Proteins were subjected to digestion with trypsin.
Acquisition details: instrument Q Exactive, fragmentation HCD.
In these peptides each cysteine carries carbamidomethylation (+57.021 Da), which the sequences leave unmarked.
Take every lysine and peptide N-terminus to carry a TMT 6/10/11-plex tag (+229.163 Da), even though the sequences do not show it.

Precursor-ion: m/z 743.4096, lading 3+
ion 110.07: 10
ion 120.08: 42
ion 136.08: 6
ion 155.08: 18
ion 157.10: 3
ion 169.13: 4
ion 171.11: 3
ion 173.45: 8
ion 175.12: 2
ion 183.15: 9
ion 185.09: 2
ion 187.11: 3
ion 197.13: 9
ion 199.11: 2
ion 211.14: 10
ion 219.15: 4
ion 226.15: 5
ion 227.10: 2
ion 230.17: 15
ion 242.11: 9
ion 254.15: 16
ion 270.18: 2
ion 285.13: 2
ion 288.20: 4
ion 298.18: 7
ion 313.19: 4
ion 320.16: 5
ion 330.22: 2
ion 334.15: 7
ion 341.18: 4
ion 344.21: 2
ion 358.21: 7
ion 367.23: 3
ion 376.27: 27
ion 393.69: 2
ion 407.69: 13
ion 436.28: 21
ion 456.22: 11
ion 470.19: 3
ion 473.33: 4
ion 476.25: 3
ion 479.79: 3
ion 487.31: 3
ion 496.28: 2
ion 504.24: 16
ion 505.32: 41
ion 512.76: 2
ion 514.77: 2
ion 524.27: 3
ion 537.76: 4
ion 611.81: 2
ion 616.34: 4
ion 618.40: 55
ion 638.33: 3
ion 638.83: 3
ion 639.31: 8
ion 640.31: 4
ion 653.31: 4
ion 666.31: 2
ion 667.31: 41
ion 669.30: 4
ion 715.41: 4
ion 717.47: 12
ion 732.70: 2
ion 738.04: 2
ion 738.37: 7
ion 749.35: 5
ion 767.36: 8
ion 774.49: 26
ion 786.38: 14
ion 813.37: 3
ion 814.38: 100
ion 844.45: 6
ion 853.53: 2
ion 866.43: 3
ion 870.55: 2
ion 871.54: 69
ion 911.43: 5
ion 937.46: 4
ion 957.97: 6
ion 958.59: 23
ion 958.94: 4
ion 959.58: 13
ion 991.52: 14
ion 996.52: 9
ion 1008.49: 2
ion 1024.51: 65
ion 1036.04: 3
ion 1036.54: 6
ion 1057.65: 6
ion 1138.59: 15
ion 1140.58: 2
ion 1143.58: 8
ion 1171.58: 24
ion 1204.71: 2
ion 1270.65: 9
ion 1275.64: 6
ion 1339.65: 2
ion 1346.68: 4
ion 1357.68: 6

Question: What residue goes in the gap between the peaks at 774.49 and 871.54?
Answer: The gap amounts to 97.05; the matching residue is proline (P) at residue mass 97.05.

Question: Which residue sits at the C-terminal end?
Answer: Lysine (K).

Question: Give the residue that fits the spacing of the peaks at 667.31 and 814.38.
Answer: The difference is 147.07, which corresponds to phenylalanine (F), residue mass 147.07.

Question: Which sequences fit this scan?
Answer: NCYFPLFVSPGVLEK
Assignment confidence: almost certain, 99%

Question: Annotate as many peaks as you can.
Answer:
120.08  imm(F)
136.08  imm(Y)
155.08  PG internal
157.10  GV internal
183.15  PL-CO internal
185.09  SP internal
187.11  VS internal
211.14  PL internal
230.17  tag ion
242.11  SPG internal
254.15  PGV internal
270.18  GVL internal
341.18  VSPG internal
344.21  b1
358.21  FPL internal
367.23  PGVL internal
376.27  y1
436.28  y6(2+)
476.25  a2
479.79  y7(2+)
487.31  y2-H2O
496.28  PGVLE internal
504.24  b2
505.32  y2
618.40  y3
639.31  a3
667.31  b3
717.47  y4
774.49  y5
786.38  a4
814.38  b4
853.53  y6-H2O
871.54  y6
911.43  b5
996.52  a6
1024.51  b6
1057.65  y8
1143.58  a7
1171.58  b7
1204.71  y9
1270.65  b8
1357.68  b9